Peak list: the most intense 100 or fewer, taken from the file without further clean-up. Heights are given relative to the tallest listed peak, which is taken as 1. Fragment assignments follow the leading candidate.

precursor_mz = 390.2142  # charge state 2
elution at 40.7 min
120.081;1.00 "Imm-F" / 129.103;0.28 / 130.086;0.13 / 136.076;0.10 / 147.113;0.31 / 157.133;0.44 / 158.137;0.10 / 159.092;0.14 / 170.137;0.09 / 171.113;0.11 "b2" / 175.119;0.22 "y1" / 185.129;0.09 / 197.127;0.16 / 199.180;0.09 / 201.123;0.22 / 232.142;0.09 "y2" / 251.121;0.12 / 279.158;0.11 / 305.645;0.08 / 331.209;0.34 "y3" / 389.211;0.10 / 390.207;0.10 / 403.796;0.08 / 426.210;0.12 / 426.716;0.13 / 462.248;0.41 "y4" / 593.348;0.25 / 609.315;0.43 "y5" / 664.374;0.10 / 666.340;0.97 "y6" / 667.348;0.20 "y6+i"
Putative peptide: LGFMVGR
Reliability: near certain, 99%
Mods: none
Elemental formula: C35H58N10O8S
Calculated monoisotopic mass: 778.4160 Da
Cleavages seen: 6 of 6
Organism: Mus musculus

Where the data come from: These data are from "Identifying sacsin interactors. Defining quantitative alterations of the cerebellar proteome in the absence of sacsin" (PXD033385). The study's record names Homo sapiens and Mus musculus. Experimental condition: strain: C57BL/6; material: cerebellum; genotype: Sacs knockout; extract: whole tissue lysate (8 M urea); method: Orbitrap Exploris 480. Protease for the digest: trypsin. Fragmentation used: HCD.